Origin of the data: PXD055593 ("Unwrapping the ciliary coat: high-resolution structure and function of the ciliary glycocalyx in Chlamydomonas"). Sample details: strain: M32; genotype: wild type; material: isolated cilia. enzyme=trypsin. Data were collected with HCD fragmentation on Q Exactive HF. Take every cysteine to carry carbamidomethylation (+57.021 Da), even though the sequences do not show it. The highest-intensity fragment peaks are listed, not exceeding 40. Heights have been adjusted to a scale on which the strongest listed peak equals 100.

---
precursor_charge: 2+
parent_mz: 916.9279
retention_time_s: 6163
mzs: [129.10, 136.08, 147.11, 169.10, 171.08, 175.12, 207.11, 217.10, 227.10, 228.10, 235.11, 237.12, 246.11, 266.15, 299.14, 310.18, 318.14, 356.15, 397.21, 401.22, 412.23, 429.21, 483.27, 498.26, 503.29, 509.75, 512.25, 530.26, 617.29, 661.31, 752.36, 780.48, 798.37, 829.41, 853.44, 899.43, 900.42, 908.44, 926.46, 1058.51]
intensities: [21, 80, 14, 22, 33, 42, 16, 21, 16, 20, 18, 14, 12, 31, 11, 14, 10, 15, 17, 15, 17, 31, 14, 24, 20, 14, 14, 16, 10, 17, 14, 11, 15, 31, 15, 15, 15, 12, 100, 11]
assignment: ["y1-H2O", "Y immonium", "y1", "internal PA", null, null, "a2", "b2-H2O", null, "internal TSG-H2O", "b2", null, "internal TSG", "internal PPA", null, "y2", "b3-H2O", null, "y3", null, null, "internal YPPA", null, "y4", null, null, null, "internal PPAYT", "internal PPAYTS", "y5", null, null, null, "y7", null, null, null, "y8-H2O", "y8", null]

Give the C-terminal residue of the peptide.
Lysine (K)

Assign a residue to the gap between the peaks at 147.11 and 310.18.
Taking the difference yields 163.07, in agreement with tyrosine (Y), residue mass 163.06.

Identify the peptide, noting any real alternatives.
FSTSGTYYPPAYTSYK, firm

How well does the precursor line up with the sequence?
Since the calculated m/z is 916.9225, the error works out to +5.9 ppm.

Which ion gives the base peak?
m/z 926.46 is identified as y8, representing the last 8 residues (PPAYTSYK), charge 1+.